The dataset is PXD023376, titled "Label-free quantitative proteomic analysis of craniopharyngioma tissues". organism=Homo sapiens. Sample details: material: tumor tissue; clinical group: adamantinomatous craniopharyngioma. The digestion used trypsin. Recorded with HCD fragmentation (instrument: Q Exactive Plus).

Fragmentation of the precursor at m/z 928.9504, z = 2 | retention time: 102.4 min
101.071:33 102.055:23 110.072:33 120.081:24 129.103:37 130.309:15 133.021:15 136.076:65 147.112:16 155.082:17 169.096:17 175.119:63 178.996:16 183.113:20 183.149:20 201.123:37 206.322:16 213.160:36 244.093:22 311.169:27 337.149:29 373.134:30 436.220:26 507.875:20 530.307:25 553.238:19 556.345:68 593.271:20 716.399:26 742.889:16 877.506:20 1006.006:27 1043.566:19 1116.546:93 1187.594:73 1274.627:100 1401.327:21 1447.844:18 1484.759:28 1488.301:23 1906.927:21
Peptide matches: {"EDQPLSAGDEVSVLQGGR": 0.90}
Mods: none
Formula: C76H125N23O31
Explained intensity: 42%
Bond coverage: 7 of 17
Protein: Hemicentin-2 (HMCN2, Q8NDA2)
Neutral mass: 1855.886 Da
Order not shown by the fragments: E1-Q3, P4-L5, G8-V11, S12-V13, L14-G17
Ion assignments: 1274.627: y(13), 1116.546: y(11), 1187.594: y(12), 175.119: y(1), 101.071: Q immonium, 373.134: b(3), 1484.759: y(15), 716.399: y(7), 530.307: y(5), 102.055: a(1), 244.093: int. AGD, 742.889: y(15)^2+